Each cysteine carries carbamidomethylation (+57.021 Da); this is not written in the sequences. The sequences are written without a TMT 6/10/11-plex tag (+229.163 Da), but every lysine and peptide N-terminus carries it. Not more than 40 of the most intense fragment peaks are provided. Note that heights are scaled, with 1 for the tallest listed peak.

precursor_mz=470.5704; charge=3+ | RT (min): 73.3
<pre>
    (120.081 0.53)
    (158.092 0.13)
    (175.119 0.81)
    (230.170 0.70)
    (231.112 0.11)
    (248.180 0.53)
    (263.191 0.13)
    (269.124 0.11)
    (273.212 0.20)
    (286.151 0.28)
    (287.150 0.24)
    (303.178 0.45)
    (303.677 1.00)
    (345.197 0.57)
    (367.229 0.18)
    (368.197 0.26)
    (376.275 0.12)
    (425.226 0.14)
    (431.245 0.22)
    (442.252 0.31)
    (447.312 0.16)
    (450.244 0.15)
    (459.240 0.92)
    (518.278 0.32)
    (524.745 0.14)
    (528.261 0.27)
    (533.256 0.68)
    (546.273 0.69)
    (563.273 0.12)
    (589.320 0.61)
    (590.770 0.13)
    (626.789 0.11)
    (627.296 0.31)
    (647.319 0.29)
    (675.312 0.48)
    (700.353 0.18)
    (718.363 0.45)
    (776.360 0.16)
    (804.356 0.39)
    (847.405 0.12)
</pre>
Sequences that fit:
1. DNSEEFRQR (0.99)
Elemental formula: C55[13C]4H93N18[15N]O21 | Calculated mass: 1408.6898 Da | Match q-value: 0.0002
Peaks accounted for: 175.119 = y1, 303.178 = y2, 303.677 = y4++, 368.197 = y5++, 533.256 = y8++, 345.197 = b1, 459.240 = b2, 546.273 = b3, 675.312 = b4, 804.356 = b5, 158.092 = y1-NH3, 286.151 = y2-NH3, 442.252 = y3-NH3, 589.320 = y4-NH3, 718.363 = y5-NH3, 847.405 = y6-NH3, 524.745 = y8-NH3++, 528.261 = b3-H2O, 431.245 = a2, 518.278 = a3, 647.319 = a4, 776.360 = a5, 120.081 = imm F, 230.170 = intact tag

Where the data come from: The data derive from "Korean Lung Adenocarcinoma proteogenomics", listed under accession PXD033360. Source organism: Homo sapiens. Cryo-pulverized tissue lysed in 8 M urea, reduced, alkylated, LysC/trypsin digested, TMT 10-plex labelled, high-pH reversed-phase fractionated (24 fractions), nanoLC C18 50 cm, 180 min gradient, Q Exactive DDA HCD. Sample conditions: material: lung tissue; clinical group: never-smoker lung adenocarcinoma without EGFR or ALK alteration; extract: tryptic peptides, high-pH reversed-phase fraction, global proteome; fraction: 1. Digestion enzyme: trypsin. Note that the data were acquired on Q Exactive with HCD fragmentation.